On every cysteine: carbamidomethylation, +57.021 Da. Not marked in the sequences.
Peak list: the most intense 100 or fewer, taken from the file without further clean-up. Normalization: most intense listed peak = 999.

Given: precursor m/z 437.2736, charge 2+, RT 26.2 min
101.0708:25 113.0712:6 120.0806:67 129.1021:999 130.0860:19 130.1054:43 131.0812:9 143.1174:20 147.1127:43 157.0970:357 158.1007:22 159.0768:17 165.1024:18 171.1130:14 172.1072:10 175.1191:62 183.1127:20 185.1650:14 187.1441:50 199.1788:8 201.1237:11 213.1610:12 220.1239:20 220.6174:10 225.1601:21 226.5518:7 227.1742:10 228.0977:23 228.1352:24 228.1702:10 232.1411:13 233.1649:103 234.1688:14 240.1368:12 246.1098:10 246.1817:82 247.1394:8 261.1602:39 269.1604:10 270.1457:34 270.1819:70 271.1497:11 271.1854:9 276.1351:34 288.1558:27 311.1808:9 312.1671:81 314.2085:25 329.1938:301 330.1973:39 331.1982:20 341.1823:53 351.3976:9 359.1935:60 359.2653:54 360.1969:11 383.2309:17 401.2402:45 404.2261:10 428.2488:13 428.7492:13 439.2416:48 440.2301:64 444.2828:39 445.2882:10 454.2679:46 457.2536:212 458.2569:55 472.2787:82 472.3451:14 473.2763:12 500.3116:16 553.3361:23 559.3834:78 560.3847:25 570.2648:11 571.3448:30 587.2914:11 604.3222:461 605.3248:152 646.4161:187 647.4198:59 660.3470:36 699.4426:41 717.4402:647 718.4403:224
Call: GVASSLLVK, firm
Modifications: none
Formula: C39H72N10O12
Cleavages seen: 7 of 8
From protein: Arginine biosynthesis bifunctional protein ArgJ (argJ, A0A0D8FSV9)
Protein positions: 287-295
Measured neutral mass: 872.533 Da
Order taken from the database: G1-V2
Fragment ions: a2 = 129.1021, y1-NH3 = 130.0860, a2 M+1 = 130.1054, int(AS-CO) = 131.0812, int(VA-CO) = 143.1174, y1 = 147.1127, b2 = 157.0970, b2 M+1 = 158.1007, int(AS) = 159.0768, int(VA) = 171.1130, int(SL-H2O) = 183.1127, int(LV-CO) = 185.1650, int(LL-CO) = 199.1788, int(SL) = 201.1237, int(LV) = 213.1610, int(LL) = 227.1742, int(ASS-H2O) = 228.0977, b3 = 228.1352, y2-H2O = 228.1702, int(ASS) = 246.1098, y2 = 246.1817, int(SSL-H2O) = 270.1457, int(SSL-H2O) M+1 = 271.1497, int(SSL) = 288.1558, int(SLL) = 314.2085, int(ASSL) = 359.1935, y3 = 359.2653, int(ASSL) M+1 = 360.1969, int(SSLL) = 401.2402, y4 = 472.3451, y5 = 559.3834, y5 M+1 = 560.3847, y6 = 646.4161, y6 M+1 = 647.4198, y7-H2O = 699.4426, y7 = 717.4402, y7 M+1 = 718.4403

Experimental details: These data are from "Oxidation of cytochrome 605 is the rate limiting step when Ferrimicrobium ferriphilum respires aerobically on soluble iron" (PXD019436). Organism of origin: Ferrimicrobium acidiphilum DSM 19497. Recorded for this sample: strain: DSM 19497; material: cells. Peptides were produced with trypsin as the protease. Fragmentation was carried out by HCD, with Orbitrap Fusion as the instrument.